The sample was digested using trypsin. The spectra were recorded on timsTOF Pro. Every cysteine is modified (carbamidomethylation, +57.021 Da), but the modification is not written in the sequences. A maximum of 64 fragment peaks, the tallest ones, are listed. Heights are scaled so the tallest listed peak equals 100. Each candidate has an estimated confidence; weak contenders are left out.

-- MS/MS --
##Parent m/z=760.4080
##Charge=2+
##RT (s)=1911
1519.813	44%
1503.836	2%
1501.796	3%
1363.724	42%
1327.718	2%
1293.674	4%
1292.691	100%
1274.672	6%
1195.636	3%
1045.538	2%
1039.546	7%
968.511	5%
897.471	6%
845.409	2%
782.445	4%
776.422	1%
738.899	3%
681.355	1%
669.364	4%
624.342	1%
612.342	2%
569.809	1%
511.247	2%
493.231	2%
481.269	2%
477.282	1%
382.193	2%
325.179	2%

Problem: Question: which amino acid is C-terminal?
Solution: Lysine, K.

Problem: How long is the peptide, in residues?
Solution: A total of 15 residues.

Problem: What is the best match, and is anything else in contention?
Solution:
* [+43.0058]-LAPGVAADIGHINTK (confidence 90%)

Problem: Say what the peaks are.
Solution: 612.342 -> y5; 669.364 -> y6 +G; 782.445 -> y7 +I; 897.471 -> y8 +D; 968.511 -> y9 +A; 1039.546 -> y10 +A; 569.809 -> y11^2 +V; 1195.636 -> y12 +G; 1292.691 -> y13 +P; 1363.724 -> y14 +A; 481.269 -> b5; 1045.538 -> b11; 1274.672 -> y13-H2O; 1519.813 -> p; 511.247 -> int PGVAAD

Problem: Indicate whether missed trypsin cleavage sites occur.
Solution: Zero.

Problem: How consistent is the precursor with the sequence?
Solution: We calculate m/z 760.4150, so the error is -9.2 ppm.

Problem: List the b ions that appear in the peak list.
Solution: b5 and b11.